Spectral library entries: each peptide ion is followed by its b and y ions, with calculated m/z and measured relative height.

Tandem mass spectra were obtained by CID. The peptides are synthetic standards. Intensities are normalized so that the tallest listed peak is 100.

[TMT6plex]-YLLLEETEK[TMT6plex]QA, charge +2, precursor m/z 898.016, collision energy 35
393.234 / 39 = b1+
506.318 / 43 = b2+
575.371 / 33 = y3+
588.819 / 2 = y8++
619.402 / 55 = b3+
645.361 / 3 = y9++
704.414 / 17 = y4+
732.486 / 35 = b4+
789.463 / 100 = b9++
805.462 / 29 = y5+
861.528 / 28 = b5+
934.504 / 30 = y6+
990.571 / 17 = b6+
1063.547 / 35 = y7+
1091.619 / 6 = b7+
1176.631 / 30 = y8+
1220.661 / 8 = b8+
1289.715 / 19 = y9+
1402.799 / 9 = y10+

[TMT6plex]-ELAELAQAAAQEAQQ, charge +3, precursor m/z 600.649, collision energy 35
275.135 / 21 = y2+
346.172 / 16 = y3+
472.297 / 32 = b2+
475.215 / 32 = y4+
543.334 / 37 = b3+
672.377 / 47 = b4+
674.310 / 100 = y6+
745.348 / 100 = y7+
785.461 / 74 = b5+
816.385 / 42 = y8+
856.498 / 47 = b6+
944.443 / 11 = y9+
984.556 / 32 = b7+
1055.593 / 21 = b8+
1126.631 / 21 = b9+
1197.668 / 32 = b10+
1325.726 / 5 = b11+

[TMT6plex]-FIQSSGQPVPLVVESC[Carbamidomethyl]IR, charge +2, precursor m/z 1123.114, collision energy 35
377.239 / 16 = b1+
448.234 / 3 = y3+
490.323 / 19 = b2+
535.266 / 18 = y4+
618.381 / 25 = b3+
664.308 / 12 = y5+
705.413 / 12 = b4+
763.377 / 21 = y6+
792.445 / 12 = b5+
849.467 / 13 = b6+
862.445 / 13 = y7+
975.529 / 3 = y8+
977.525 / 92 = b7+
1072.582 / 87 = y9+
1074.578 / 8 = b8+
1171.650 / 4 = y10+
1173.646 / 59 = b9+
1268.703 / 100 = y11+
1270.699 / 2 = b10+
1383.783 / 10 = b11+
1396.762 / 6 = y12+
1453.783 / 20 = y13+
1482.852 / 16 = b12+
1540.815 / 19 = y14+
1581.920 / 9 = b13+
1627.847 / 24 = y15+
1710.963 / 10 = b14+
1755.906 / 18 = y16+
1797.995 / 1 = b15+
1868.990 / 13 = y17+
1958.026 / 1 = b16+

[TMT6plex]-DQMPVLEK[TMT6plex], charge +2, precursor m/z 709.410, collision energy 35
345.197 / 27 = b1+
376.276 / 36 = y1+
473.256 / 39 = b2+
505.318 / 19 = y2+
604.296 / 72 = b3+
618.402 / 23 = y3+
701.349 / 9 = b4+
717.471 / 4 = y4+
800.417 / 17 = b5+
814.524 / 100 = y5+
913.501 / 14 = b6+
945.564 / 20 = y6+
1042.544 / 25 = b7+
1073.623 / 15 = y7+

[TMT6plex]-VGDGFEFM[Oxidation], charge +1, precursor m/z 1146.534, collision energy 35
329.239 / 3 = b1+
386.260 / 3 = b2+
501.287 / 100 = b3+
558.308 / 7 = b4+
589.233 / 1 = y4+
705.377 / 22 = b5+
818.303 / 10 = y7+
834.419 / 86 = b6+
981.488 / 94 = b7+

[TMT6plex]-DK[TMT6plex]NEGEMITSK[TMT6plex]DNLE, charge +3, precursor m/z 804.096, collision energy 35
345.197 / 17 = b1+
351.731 / 2 = b2++
408.753 / 8 = b3++
473.274 / 27 = b4++
501.785 / 11 = b5++
566.306 / 76 = b6++
574.822 / 3 = y8++
631.826 / 97 = b7++
688.368 / 68 = b8++
702.455 / 8 = b2+
704.863 / 3 = y10++
733.374 / 5 = y11++
738.892 / 32 = b9++
782.408 / 100 = b10++
816.498 / 2 = b3+
847.472 / 10 = y5+
934.504 / 27 = y6+
945.541 / 5 = b4+
961.037 / 8 = b11++
1002.562 / 3 = b5+
1018.550 / 13 = b12++
1033.546 / 17 = y14++
1035.552 / 44 = y7+
1075.572 / 6 = b13++
1131.605 / 10 = b6+
1148.636 / 14 = y8+
1262.645 / 10 = b7+
1279.677 / 11 = y9+
1375.729 / 5 = b8+
1465.741 / 5 = y11+